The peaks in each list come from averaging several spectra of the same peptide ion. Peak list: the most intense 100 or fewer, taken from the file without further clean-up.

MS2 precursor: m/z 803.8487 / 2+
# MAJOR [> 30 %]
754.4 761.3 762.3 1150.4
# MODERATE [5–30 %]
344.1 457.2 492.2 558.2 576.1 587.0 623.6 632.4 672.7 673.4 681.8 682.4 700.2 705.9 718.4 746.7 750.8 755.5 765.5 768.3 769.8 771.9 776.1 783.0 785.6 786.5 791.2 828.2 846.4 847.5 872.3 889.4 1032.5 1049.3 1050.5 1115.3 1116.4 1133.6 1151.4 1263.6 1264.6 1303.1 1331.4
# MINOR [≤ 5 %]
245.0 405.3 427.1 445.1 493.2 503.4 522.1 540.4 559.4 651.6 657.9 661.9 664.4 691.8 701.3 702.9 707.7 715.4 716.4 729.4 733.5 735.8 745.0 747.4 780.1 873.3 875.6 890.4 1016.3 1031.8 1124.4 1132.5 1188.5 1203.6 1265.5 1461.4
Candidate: DEVITC[Carbamidomethyl]QPGDSEEK (almost certain)
Elemental formula: C64H103N17O29S
Calculated monoisotopic mass: 1605.6828 Da
Share of listed intensity explained: 59%
Backbone bonds with an ion: 10 of 13
Assignments:
| m/z | ion |
|---|---|
| 245.0 | b2 |
| 344.1 | b3 |
| 405.3 | y3 |
| 457.2 | b4 |
| 492.2 | y4 |
| 493.2 | y4 isotope |
| 558.2 | b5 |
| 632.4 | y11++ |
| 664.4 | y6 |
| 681.8 | y12++ |
| 700.2 | b6-H2O |
| 718.4 | b6 |
| 761.3 | y7 |
| 762.3 | y7 isotope |
| 846.4 | b7 |
| 847.5 | b7 isotope |
| 872.3 | y8-NH3 |
| 873.3 | y8-NH3 isotope |
| 889.4 | y8 |
| 890.4 | y8 isotope |
| 1049.3 | y9 |
| 1050.5 | y9 isotope |
| 1115.3 | b10 |
| 1116.4 | b10 isotope |
| 1132.5 | y10-H2O |
| 1150.4 | y10 |
| 1151.4 | y10 isotope |
| 1263.6 | y11 |
| 1264.6 | y11 isotope |
| 1331.4 | b12 |

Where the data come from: The sample was obtained from Rattus norvegicus. Precursor fragmentation: CID. Low-resolution MS/MS; allow 0.5 m/z on fragment masses.